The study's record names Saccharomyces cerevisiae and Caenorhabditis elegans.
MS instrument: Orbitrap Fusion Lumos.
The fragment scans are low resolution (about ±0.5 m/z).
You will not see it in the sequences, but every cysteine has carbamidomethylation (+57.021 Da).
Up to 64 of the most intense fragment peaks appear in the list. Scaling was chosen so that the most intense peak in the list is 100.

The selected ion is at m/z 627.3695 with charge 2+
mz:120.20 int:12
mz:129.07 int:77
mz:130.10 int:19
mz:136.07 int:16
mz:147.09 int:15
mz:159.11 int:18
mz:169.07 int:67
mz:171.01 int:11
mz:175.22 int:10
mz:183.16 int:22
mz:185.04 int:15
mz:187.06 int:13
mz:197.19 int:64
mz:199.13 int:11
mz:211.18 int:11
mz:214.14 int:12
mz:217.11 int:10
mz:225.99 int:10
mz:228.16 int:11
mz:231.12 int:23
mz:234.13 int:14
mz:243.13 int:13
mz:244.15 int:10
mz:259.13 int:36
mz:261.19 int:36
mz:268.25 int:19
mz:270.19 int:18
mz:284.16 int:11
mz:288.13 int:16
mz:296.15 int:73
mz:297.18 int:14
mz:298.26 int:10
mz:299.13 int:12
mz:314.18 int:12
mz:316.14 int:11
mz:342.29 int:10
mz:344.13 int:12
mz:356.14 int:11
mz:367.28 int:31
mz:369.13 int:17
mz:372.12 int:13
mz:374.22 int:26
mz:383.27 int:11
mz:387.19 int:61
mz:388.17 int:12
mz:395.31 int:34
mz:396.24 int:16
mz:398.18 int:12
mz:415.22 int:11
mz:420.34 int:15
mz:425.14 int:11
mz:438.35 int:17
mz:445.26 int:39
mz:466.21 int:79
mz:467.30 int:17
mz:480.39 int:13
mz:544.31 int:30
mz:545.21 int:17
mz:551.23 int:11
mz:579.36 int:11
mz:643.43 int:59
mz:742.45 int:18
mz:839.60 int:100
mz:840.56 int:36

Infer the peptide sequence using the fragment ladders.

Precursor (2+) at m/z 627.3695: neutral mass 1252.724 Da.

In the y series, reading runs from the C-terminus and begins at water plus a proton (19.018):
y1 147.09: +128.07 = K/Q
y2 261.19: +114.10 = N
y3 374.22: +113.03 = L/I
y4 445.26: +71.04 = A
y5 544.31: +99.05 = V
y6 643.43: +99.12 = V
y7 742.45: +99.02 = V
y8 839.60: +97.15 = P
Last y ion to whole peptide (MH+): 414.13 = residues left unassigned

Reading the b ions from the N-terminus, with a proton (1.007) as the start:
b2 259.13: +258.12 = maybe E + E
b3 316.14: +57.01 = G
b4 415.22: +99.08 = V

Reading, N- to C-terminus: <gap 258.12>GVPVVVALN(K/Q) (unresolved stretches are given as masses). Any L could be I.

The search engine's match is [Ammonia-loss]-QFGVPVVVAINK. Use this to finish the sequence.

Gap 258.12 -> [Ammonia-loss]-QF (258.100)
The whole peptide comes to 1252.718 Da, against 1252.724 measured.

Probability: 0.99
Peak assignments: 120.20 = immonium F | 129.07 = y1-H2O | 147.09 = y1 | 231.12 = a2 | 243.13 = y2-H2O | 259.13 = b2 | 261.19 = y2 | 288.13 = a3 | 299.13 = b3-NH3 | 316.14 = b3 | 374.22 = y3 | 387.19 = a4 | 398.18 = b4-NH3 | 415.22 = b4 | 420.34 = y8(2+) | 445.26 = y4 | 544.31 = y5 | 643.43 = y6 | 742.45 = y7 | 839.60 = y8 | 840.56 = y8 isotope